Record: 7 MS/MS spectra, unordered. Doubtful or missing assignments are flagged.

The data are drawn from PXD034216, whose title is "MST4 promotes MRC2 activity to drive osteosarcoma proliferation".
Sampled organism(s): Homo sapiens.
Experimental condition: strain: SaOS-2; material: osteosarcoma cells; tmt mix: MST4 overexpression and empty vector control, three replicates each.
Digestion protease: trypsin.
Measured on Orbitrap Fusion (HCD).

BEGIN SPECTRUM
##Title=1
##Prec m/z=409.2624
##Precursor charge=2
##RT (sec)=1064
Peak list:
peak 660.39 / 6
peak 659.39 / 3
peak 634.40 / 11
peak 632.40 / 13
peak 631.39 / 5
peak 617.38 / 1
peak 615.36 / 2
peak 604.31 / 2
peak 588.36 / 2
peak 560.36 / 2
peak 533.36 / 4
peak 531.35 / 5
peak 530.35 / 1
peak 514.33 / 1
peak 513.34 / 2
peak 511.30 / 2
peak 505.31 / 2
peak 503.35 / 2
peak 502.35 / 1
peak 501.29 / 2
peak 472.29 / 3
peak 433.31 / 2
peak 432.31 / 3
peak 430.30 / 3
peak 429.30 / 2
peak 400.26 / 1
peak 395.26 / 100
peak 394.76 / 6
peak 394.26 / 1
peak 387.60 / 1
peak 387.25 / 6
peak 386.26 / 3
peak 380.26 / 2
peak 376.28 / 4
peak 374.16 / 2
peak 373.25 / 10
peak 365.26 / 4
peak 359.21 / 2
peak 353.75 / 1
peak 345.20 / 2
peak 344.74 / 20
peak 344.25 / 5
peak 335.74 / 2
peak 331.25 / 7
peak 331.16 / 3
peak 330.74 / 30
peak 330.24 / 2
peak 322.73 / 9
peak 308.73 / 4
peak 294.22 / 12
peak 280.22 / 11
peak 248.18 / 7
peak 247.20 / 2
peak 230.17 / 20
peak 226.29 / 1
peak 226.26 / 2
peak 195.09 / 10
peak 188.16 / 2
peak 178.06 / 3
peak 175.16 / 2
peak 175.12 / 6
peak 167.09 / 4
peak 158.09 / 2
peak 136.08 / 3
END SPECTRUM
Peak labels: none
First choice: no peptide assigned

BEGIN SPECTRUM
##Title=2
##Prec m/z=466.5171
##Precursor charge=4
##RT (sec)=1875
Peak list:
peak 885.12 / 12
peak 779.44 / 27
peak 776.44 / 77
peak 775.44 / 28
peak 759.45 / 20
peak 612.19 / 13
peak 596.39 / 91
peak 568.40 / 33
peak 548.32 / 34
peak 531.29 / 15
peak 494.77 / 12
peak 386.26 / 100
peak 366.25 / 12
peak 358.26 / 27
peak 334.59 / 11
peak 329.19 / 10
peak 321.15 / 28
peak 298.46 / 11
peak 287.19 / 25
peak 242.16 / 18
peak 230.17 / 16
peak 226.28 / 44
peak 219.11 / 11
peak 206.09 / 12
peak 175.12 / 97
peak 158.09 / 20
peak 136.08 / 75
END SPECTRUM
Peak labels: none
First choice: unknown

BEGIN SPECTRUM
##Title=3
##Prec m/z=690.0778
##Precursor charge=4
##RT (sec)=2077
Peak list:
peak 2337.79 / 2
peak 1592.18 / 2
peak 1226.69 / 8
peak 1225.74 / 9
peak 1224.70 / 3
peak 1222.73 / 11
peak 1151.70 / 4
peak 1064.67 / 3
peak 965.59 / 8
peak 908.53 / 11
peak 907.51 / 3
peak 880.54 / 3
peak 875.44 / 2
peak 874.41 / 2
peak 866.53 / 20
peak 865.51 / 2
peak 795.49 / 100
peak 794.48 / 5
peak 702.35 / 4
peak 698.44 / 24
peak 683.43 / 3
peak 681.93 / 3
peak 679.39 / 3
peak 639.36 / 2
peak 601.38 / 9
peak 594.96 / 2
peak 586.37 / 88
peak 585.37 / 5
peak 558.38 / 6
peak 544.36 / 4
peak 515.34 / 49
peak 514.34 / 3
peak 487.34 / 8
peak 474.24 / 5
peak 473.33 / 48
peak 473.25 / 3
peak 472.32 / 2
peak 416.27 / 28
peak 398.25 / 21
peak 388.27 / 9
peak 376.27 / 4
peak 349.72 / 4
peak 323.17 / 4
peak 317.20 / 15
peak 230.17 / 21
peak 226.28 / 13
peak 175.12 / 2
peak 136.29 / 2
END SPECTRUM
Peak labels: none
First choice: no confident match

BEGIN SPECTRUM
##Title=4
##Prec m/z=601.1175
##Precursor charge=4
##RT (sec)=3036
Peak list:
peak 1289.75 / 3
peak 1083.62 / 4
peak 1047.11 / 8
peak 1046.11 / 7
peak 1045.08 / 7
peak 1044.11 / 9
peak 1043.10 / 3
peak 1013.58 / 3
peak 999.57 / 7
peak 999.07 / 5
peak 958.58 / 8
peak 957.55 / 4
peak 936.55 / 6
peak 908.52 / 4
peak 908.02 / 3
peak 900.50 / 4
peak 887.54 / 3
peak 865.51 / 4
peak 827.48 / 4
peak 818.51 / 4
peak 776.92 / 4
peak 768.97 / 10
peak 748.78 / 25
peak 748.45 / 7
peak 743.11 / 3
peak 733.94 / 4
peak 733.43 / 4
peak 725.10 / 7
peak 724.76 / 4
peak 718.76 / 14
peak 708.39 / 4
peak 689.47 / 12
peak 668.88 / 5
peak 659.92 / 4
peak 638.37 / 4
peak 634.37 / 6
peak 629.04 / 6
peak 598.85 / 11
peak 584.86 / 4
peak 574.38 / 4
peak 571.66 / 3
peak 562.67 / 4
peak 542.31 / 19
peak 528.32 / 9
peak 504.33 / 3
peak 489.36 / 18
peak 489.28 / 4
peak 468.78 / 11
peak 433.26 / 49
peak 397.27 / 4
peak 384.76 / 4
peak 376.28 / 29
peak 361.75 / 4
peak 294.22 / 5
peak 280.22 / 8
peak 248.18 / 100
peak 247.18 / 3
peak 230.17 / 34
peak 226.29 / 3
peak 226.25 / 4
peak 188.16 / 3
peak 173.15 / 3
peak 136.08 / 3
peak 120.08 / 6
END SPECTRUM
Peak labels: none
First choice: none found

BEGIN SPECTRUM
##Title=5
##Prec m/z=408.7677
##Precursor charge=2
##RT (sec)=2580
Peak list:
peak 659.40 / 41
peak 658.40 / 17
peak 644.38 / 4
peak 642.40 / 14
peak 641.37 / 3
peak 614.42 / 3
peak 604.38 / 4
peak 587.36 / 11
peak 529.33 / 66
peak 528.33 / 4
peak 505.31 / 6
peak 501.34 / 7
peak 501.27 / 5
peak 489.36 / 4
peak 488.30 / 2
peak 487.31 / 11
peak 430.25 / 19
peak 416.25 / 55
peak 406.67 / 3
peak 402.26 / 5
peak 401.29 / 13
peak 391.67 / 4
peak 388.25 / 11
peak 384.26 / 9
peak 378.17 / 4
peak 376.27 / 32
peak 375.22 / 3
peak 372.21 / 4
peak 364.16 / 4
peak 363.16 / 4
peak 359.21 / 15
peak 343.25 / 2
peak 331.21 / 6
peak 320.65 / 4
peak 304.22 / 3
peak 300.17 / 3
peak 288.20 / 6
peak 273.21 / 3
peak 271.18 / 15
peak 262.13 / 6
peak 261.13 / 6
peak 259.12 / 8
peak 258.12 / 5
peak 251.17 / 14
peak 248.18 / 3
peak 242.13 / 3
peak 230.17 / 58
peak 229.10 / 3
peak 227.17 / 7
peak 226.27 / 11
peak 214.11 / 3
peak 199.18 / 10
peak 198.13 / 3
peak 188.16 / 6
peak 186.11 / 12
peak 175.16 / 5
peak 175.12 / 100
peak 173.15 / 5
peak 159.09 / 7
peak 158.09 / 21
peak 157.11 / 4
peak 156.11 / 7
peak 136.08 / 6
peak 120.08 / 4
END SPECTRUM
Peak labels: none
First choice: unidentified

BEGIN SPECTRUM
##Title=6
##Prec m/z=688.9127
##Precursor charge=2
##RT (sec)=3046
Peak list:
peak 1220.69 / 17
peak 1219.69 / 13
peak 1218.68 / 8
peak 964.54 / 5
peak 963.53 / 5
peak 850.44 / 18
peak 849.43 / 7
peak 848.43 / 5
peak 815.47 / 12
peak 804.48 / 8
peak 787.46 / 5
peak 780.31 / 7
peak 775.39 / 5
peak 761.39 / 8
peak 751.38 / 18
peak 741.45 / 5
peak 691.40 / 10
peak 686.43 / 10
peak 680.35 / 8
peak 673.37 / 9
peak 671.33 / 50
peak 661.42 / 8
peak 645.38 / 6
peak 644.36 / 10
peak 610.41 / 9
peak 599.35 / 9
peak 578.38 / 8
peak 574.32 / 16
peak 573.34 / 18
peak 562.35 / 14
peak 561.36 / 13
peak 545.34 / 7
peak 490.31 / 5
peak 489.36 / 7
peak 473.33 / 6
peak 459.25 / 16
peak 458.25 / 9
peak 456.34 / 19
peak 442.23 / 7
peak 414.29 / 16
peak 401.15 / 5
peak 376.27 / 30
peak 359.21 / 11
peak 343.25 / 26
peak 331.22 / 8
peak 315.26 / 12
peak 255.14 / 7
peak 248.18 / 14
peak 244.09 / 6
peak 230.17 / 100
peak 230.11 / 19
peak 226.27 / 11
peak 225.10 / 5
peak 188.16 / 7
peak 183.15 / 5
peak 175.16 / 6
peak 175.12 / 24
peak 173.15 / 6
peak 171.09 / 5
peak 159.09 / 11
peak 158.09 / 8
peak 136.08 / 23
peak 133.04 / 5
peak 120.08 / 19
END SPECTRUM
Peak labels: 376.27 (y1 +K(tmt)), 562.35 (y2 +W), 691.40 (y3 +E), 804.48 (y4 +I), 359.21 (b1 +(tmt)-E), 573.34 (b3 +TL), 686.43 (b4 +I), 815.47 (b5 +E), 331.22 (a1), 545.34 (a3), 159.09 (Imm-W), 230.17 (whole tag)
First choice: (tmt)-ETLIEWK(tmt) - 0.55; or none of these - 0.45

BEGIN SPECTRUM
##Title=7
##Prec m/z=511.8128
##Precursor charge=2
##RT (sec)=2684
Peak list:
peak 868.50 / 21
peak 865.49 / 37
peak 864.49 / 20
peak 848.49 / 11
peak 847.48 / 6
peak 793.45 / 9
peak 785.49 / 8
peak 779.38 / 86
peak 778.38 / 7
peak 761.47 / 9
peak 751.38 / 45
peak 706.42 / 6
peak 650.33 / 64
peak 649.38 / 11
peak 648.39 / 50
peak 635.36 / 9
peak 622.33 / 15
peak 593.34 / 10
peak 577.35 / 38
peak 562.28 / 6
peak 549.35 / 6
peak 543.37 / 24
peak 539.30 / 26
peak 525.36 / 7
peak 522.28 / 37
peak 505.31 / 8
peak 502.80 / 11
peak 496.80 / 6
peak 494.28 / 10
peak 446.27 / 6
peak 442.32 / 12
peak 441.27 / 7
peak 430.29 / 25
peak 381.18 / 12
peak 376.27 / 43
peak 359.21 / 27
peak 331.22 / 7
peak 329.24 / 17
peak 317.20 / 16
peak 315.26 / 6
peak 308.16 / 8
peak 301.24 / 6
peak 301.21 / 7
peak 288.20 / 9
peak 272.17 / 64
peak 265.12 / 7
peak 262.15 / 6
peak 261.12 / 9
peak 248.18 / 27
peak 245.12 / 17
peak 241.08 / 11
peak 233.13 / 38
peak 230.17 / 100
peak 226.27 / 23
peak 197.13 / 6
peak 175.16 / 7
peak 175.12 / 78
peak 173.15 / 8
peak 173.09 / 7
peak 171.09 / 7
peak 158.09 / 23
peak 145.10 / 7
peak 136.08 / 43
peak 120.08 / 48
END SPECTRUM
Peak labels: 175.12 (y1 +R), 262.15 (y2 +S), 446.27 (y4 +AL), 593.34 (y5 +F), 706.42 (y6 +L), 317.20 (b1 +(tmt)-S), 430.29 (b2 +L), 577.35 (b3 +F), 648.39 (b4 +A), 761.47 (b5 +L), 158.09 (y1-NH3), 245.12 (y2-NH3), 549.35 (a3), 502.80 (prec-H2O²⁺), 120.08 (Imm-F), 230.17 (whole tag)
First choice: (tmt)-SLFALSR - 0.80; or none of these - 0.20